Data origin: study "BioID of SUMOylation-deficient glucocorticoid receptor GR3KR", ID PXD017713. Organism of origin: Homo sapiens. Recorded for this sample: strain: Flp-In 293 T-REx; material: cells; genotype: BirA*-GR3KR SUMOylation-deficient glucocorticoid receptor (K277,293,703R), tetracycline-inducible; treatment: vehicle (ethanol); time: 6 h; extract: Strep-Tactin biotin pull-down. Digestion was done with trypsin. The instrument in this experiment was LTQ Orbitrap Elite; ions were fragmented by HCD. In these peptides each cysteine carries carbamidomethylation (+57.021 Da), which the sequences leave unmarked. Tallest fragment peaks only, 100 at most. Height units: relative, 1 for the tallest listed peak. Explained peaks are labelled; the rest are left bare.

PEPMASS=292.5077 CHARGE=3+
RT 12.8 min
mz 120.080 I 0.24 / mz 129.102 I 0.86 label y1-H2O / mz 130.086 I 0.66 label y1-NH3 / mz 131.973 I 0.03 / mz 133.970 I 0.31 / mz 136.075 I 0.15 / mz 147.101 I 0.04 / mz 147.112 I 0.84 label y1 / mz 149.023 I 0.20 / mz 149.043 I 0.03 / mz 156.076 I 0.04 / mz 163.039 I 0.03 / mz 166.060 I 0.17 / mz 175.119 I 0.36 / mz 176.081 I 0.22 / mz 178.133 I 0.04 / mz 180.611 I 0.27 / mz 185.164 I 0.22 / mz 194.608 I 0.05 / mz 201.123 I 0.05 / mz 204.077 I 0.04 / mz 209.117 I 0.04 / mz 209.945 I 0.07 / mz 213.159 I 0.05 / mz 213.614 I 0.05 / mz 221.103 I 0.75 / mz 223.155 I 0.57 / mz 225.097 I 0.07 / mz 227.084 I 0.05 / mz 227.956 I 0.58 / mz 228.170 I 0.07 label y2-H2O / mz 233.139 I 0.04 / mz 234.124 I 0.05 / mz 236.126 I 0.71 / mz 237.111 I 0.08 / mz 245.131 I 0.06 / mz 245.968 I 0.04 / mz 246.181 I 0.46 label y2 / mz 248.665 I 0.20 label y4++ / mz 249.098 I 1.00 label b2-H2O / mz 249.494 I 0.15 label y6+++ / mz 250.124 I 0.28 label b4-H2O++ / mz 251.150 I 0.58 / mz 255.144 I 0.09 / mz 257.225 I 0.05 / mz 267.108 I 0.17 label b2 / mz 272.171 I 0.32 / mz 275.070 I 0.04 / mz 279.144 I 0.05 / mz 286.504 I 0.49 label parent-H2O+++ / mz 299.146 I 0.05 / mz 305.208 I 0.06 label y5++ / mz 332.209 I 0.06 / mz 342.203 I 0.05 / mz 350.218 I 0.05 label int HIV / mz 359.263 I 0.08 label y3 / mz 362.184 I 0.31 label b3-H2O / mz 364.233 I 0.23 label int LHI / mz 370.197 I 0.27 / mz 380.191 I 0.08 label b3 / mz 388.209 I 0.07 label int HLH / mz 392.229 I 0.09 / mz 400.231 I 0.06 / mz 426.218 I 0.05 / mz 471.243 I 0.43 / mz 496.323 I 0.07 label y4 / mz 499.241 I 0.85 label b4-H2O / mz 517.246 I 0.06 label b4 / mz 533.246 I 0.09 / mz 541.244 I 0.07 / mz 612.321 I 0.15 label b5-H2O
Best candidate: EHLHIVK (99%)
Molecular formula: C40H66N12O10
Calculated mass: 874.5025 Da
Matched intensity: 47%
From protein: Protein ERGIC-53 (LMAN1, P49257)
Neutral mass: 874.501 Da
Order not fixed by the main ion series: none